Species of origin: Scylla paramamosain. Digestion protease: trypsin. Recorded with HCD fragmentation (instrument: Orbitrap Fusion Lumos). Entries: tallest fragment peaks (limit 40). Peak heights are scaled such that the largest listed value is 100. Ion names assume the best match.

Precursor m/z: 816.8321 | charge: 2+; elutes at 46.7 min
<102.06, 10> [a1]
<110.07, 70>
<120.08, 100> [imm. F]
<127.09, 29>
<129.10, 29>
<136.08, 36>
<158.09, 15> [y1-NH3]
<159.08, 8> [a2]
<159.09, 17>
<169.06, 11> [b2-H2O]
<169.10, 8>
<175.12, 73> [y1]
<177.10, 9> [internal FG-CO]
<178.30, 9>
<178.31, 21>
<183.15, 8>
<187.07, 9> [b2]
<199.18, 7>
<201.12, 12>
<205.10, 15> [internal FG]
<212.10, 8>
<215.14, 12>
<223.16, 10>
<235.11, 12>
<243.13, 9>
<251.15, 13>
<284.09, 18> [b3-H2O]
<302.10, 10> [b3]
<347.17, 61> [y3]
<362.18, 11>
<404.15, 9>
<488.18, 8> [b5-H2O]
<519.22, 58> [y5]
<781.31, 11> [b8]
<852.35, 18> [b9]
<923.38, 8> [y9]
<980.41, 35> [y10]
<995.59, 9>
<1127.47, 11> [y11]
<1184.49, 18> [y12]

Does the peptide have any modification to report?
None to report.

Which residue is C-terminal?
Arginine, symbol R.

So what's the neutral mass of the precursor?
Neutral mass = 2 × (m/z − 1.00728) = 1631.650 Da.

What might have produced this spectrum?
{"EGDFGFGAAFDGDGDR": "firm"}

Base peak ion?
The peak at m/z 120.08 belongs to imm. F, i.e. the immonium ion of phenylalanine.

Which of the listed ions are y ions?
y1, y3, y5, y9, y10, y11 and y12.

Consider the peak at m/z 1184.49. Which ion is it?
m/z 1184.49: y12, the last 12 residues (GFGAAFDGDGDR), charge 1+.

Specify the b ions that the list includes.
b2, b3, b8 and b9.